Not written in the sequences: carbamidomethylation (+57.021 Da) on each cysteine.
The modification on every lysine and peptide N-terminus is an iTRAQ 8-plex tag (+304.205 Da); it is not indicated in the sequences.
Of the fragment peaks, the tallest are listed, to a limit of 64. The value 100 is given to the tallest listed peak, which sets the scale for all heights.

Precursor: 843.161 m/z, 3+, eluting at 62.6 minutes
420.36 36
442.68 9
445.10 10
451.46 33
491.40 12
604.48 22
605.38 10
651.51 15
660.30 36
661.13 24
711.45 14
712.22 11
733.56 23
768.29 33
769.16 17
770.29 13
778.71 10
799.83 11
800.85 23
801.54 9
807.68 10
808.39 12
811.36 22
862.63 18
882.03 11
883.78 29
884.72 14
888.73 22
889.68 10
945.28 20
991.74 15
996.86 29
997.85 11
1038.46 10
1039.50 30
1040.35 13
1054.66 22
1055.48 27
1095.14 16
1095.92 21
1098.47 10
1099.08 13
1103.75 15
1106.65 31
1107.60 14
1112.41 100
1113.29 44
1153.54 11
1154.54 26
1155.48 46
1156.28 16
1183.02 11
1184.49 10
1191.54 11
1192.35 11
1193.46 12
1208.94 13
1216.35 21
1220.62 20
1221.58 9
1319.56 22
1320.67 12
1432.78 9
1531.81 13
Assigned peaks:
451.46	y1+
883.78	y2+
442.68	y2++
996.86	y3+
1095.92	y4+
1208.94	y5+
1054.66	y13++
420.36	b1+
491.40	b2+
604.48	b3+
733.56	b4+
862.63	b5+
991.74	b6+
1106.65	b7+
1220.62	b8+
660.30	b9++
1432.78	b10+
1531.81	b11+
1039.50	b13++
651.51	b9-H2O++
605.38	b3+ M+1
884.72	y2+ M+1
997.85	y3+ M+1
1107.60	b7+ M+1
1221.58	b8+ M+1
Peptide call: DALEEEDNVLVLKK, probability 0.99
Mods: only the fixed ones
Formula: C91[13C]21H191N26[15N]3O35
Calculated monoisotopic mass: 2526.4673 Da
Backbone bonds with an ion: 13 of 13
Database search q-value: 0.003
Protein match: Protein disulfide-isomerase (P4hb, P04785)
Measured neutral mass: 2526.461 Da
Cleavage: one end was not made by the enzyme

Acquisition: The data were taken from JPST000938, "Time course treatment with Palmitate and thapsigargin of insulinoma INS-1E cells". Sample source (organism): Rattus rattus. Conditions of this sample: material: INS-1E insulinoma cells; strain: INS-1E. The enzyme used for digestion was trypsin. Setup: LTQ Orbitrap Velos, CID. MS2 resolution: low (0.5 m/z tolerance).